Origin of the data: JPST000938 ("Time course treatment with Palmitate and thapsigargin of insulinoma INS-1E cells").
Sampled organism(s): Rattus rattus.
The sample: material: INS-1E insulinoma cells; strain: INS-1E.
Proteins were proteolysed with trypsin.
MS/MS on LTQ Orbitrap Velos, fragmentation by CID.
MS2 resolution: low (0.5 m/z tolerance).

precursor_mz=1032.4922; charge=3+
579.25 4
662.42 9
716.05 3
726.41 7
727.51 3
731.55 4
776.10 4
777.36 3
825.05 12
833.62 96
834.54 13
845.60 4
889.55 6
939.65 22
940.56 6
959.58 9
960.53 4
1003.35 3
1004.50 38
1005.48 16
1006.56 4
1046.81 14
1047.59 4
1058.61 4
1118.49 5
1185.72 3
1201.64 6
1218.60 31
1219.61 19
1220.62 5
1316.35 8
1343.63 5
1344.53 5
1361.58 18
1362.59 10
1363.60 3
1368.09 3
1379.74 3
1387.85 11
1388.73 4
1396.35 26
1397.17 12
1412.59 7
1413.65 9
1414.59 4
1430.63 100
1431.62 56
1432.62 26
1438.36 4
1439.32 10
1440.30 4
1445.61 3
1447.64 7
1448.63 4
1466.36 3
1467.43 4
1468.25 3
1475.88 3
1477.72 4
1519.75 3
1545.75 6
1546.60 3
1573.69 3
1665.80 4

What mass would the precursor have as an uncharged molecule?
The expression (m/z − 1.00728) × 3 evaluates to 3094.455 Da.

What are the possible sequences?
[iTRAQ8plex]-C[Carbamidomethyl]NFYDNK[iTRAQ8plex]DPDC[Carbamidomethyl]VNNLQEVSR (high)

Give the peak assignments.
579.25,b_2
716.05,y_12^2
726.41,b_3
727.51,b_3 M+1
731.55,y_6
776.10,b_7^2
833.62,b_8^2
845.60,y_7
889.55,b_4
939.65,b_10^2
959.58,y_8
960.53,y_8 M+1
1004.50,b_5
1005.48,b_5 M+1
1046.81,y_15^2
1058.61,y_9
1118.49,b_6
1185.72,y_17^2
1201.64,y_10-NH3
1218.60,y_10
1219.61,y_10 M+1
1316.35,y_19^2
1368.09,b_17^2
1413.65,y_12-NH3
1414.59,y_12-NH3 M+1
1430.63,y_12
1431.62,y_12 M+1
1545.75,y_13
1546.60,y_13 M+1
1665.80,b_8

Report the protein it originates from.
Carboxypeptidase (Ctsa, A6JXC2, Rattus norvegicus), residues 259 to 278 (other genes whose proteins hold it: 1).

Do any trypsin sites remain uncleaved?
Missed cleavage count: 1; located after K7.

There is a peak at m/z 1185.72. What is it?
The peak at m/z 1185.72 is assigned to y_17^2, which represents the last 17 residues (YDNKDPDCVNNLQEVSR), charge 2+.

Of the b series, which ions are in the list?
b2, b3, b4, b5, b6, b7, b8, b10 and b17.